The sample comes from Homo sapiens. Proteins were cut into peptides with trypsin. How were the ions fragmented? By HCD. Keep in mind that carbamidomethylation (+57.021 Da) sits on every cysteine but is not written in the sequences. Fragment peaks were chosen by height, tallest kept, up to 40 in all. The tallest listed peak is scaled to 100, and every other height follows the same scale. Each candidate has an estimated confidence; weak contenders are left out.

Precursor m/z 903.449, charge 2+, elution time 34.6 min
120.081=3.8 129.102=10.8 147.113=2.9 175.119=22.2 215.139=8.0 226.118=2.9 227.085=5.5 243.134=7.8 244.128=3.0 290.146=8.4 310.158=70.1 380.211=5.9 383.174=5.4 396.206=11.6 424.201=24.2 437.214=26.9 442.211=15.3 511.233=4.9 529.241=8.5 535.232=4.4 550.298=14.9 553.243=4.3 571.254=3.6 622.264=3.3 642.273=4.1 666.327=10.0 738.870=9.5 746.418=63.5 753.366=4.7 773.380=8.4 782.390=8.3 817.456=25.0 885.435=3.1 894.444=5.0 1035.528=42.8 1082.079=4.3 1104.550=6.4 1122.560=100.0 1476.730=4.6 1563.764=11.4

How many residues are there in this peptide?
It contains 14 residues.

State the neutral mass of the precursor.
Neutral mass: 1804.883 Da; formula: (m/z − 1.00728) × 2.

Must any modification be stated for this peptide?
Yes (biotinylation on K4).

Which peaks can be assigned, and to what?
1122.560 = y10; 746.418 = y6; 1035.528 = y9; 437.214 = y3; 817.456 = y7; 424.201 = internal SK(+226.08)-18; 175.119 = y1; 442.211 = internal SK(+226.08); 550.298 = y4; 1563.764 = y12; 666.327 = b4-18; 738.870 = y11(2+); 529.241 = internal SK(+226.08)S; 290.146 = y2; 773.380 = y12-18(2+); 782.390 = y12(2+); 215.139 = a2; 243.134 = b2; 1104.550 = y10-18; 894.444 = parent-18(2+); 511.233 = internal SK(+226.08)S-18; 753.366 = b5-18; 1476.730 = y11; 553.243 = internal ESK(+226.08)-18; 120.081 = imm. F; 571.254 = internal ESK(+226.08)

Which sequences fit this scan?
IESK(+226.08)SMSAPVIFDR
Posterior probability: 90%

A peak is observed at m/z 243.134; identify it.
The ion b2 accounts for m/z 243.134: the first 2 residues (IE), charge 1+.

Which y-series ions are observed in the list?
y1, y2, y3, y4, y6, y7, y9, y10, y11 and y12.

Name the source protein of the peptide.
Sorting nexin-2 (SNX2, O60749), residues 113 to 126.

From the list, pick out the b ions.
b2.